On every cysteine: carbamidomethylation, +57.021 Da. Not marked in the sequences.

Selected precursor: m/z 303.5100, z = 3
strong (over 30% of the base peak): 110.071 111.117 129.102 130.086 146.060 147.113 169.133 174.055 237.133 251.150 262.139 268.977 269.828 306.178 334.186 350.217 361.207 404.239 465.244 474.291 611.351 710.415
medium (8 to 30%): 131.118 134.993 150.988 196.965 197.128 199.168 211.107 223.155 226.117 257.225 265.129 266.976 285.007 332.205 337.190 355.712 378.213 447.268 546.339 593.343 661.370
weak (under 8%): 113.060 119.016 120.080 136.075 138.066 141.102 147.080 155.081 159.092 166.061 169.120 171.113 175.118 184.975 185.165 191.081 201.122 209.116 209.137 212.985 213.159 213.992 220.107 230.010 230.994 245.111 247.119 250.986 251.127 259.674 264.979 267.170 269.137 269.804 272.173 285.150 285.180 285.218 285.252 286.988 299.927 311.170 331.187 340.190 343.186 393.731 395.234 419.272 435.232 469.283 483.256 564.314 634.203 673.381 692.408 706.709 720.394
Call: TPVHLVDK
Certainty: very high
Lower-ranked matches: none in contention
Modified residues: none; Chemical formula: C41H69N11O12; Theoretical neutral mass: 907.5127 Da; Mass error: -5.0 ppm; Bonds covered: 7 of 7; Neutral mass: 907.508 Da
Identified fragments: {"147.113": "y1", "262.139": "y2", "361.207": "y3", "474.291": "y4", "611.351": "y5", "306.178": "y5 2+", "710.415": "y6", "355.712": "y6 2+", "404.239": "y7 2+", "269.828": "y7 3+", "435.232": "b4", "129.102": "y1-H2O", "130.086": "y1-NH3", "245.111": "y2-NH3", "593.343": "y5-H2O", "692.408": "y6-H2O", "395.234": "y7-H2O 2+", "209.116": "b4-H2O 2+", "171.113": "a2", "334.186": "int. PVH", "350.217": "int. VHL", "447.268": "int. PVHL", "465.244": "int. HLVD", "546.339": "int. PVHLV", "110.071": "imm(H)"}

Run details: Organism of origin: Homo sapiens. The fragments were produced by HCD.